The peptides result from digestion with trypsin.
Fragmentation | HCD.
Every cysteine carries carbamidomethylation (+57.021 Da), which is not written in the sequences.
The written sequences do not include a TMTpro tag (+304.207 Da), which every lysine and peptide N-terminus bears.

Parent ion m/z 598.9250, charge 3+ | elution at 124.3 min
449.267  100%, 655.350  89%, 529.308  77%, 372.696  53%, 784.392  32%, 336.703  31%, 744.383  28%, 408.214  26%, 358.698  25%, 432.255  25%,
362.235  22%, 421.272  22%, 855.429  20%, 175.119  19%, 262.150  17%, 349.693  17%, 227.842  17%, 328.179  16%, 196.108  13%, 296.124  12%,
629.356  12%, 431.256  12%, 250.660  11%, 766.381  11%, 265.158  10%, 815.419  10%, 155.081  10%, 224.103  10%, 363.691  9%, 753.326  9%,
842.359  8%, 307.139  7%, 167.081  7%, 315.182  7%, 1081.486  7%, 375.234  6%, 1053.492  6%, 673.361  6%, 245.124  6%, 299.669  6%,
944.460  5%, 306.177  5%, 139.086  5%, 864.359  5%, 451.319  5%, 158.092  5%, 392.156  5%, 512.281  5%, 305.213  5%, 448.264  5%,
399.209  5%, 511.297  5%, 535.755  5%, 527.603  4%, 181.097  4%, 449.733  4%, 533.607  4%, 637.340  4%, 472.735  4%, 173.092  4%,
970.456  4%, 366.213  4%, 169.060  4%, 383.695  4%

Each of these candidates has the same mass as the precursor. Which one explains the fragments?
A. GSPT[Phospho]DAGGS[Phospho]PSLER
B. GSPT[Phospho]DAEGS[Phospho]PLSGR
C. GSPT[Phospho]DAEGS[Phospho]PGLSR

GSPT[Phospho]DAEGS[Phospho]PGLSR (C). The matched b and y ions number 4 for A, 8 for B and 10 for C.

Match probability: 0.90
Other contenders: GS[Phospho]PTDAEGS[Phospho]PGLSR (prob. 0.10)
Fragment annotation (top candidate):
155.081  internal PG
158.092  y1-NH3
175.119  y1
245.124  y2-NH3
262.150  y2
265.158  y5^2
299.669  y6-H3PO4^2
305.213  cleaved tag
328.179  y7-H3PO4^2
362.235  b1
375.234  y3
421.272  a2
431.256  b2-H2O
432.255  y4
449.267  b2
511.297  y5-H2O
512.281  y5-NH3
529.308  y5
629.356  b4-H3PO4
655.350  y7-H3PO4
744.383  b5-H3PO4
753.326  y7
784.392  y8-H3PO4
815.419  b6-H3PO4
842.359  b5
855.429  y9-H3PO4
864.359  y8-H2O
944.460  b7-H3PO4
970.456  y10-H3PO4